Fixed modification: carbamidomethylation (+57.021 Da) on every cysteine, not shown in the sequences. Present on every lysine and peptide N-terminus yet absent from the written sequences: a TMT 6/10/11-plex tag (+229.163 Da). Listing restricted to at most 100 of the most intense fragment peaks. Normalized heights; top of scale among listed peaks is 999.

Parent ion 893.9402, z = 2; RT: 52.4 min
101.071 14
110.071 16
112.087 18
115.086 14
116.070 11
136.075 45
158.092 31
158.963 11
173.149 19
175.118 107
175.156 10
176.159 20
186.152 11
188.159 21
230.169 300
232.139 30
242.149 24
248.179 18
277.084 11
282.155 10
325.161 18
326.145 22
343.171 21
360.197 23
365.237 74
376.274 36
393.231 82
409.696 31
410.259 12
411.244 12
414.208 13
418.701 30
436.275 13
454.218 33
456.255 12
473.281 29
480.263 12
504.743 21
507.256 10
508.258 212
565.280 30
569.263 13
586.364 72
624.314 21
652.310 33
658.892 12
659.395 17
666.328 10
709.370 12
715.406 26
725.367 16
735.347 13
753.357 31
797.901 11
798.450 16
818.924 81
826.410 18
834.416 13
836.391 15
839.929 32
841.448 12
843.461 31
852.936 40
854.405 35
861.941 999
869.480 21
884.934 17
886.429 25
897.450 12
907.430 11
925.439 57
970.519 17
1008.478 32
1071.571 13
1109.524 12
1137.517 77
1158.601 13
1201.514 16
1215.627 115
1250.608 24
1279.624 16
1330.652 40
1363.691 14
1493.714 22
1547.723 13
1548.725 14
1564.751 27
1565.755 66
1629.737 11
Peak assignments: 101.071 = Q immonium | 112.087 = R-NH3 immonium | 136.075 = Y immonium | 158.092 = y1-NH3 | 175.118 = y1 | 230.169 = intact tag | 232.139 = y2 | 343.171 = y3-NH3 | 360.197 = y3 | 365.237 = a1 | 393.231 = b1 | 456.255 = y4-NH3 | 473.281 = y4 | 480.263 = a2 | 508.258 = b2 | 565.280 = b3 | 586.364 = y5 | 624.314 = a4 | 652.310 = b4 | 715.406 = y6 | 725.367 = a5 | 735.347 = b5-H2O | 753.357 = b5 | 826.410 = a6 | 836.391 = b6-H2O | 854.405 = b6 | 861.941 = precursor-CH4SO++ | 869.480 = y8-CH4SO | 884.934 = precursor-H2O++ | 897.450 = a7 | 907.430 = b7-H2O | 925.439 = b7 | 1008.478 = b8-CH4SO | 1071.571 = y10-CH4SO | 1137.517 = b9-CH4SO | 1158.601 = y11-CH4SO | 1201.514 = b9 | 1215.627 = y12-CH4SO | 1250.608 = b10-CH4SO | 1279.624 = y12 | 1330.652 = y13-CH4SO | 1363.691 = b11-CH4SO
Best match: YDGSTTAM(+15.99)EILQGR (99%)
PTMs: oxidation on M8 | Calculated mass: 1785.8770 Da | Mass error: -6.2 ppm | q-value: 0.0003 | Protein match: WW domain-containing oxidoreductase (Wwox, Q91WL8) | Protein positions: 107-120 | Organism: Mus musculus | Order taken from the database: none

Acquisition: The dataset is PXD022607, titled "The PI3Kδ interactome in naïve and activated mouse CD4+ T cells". Sample origin: Mus musculus. Sample details: material: CD4+ T cell blasts; extract: streptavidin affinity purification; mixed: p110δ-AviTag vs control pull-down, unstimulated vs TCR-stimulated. The proteins had been digested by trypsin. The spectra come from Q Exactive Plus, and fragmentation was by HCD.